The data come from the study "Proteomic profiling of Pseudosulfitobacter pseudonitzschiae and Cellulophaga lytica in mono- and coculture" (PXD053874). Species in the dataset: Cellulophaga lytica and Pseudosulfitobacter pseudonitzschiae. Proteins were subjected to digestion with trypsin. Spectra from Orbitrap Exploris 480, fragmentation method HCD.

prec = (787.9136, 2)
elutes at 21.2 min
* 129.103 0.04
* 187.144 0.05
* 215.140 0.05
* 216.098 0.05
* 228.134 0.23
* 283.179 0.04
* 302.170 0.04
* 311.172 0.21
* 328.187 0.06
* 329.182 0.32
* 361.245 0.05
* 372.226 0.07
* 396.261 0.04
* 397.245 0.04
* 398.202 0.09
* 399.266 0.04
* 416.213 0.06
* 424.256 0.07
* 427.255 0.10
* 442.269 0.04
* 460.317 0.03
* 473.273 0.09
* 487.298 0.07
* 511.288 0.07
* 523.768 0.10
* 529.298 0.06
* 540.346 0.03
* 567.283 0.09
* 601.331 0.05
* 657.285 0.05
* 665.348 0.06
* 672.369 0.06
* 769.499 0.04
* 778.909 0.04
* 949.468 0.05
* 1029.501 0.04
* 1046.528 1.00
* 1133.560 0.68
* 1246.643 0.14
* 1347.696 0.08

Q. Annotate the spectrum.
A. 372.226 = y4 | 473.273 = y5 | 601.331 = y6 | 672.369 = y7 | 949.468 = y9 | 1046.528 = y10 | 523.768 = y10 2+ | 1133.560 = y11 | 567.283 = y11 2+ | 1246.643 = y12 | 1347.696 = y13 | 228.134 = b2 | 329.182 = b3 | 442.269 = b4 | 529.298 = b5 | 129.103 = y1-H2O | 1029.501 = y10-NH3 | 665.348 = y13-H2O 2+ | 311.172 = b3-H2O | 424.256 = b4-H2O | 511.288 = b5-H2O | 778.909 = precursor-H2O 2+ | 187.144 = TL-CO internal | 215.140 = TL internal | 216.098 = NT internal | 302.170 = TLS internal | 416.213 = NTLS internal

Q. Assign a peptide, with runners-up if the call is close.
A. LNTLSPYNAQTGPAK - 99%

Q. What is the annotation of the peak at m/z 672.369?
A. m/z 672.369, ion y7, the last 7 residues (AQTGPAK), charge 1+.

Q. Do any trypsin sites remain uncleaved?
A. No, none.

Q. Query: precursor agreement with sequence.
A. The m/z calculates to 787.9123, so the error is +1.7 ppm.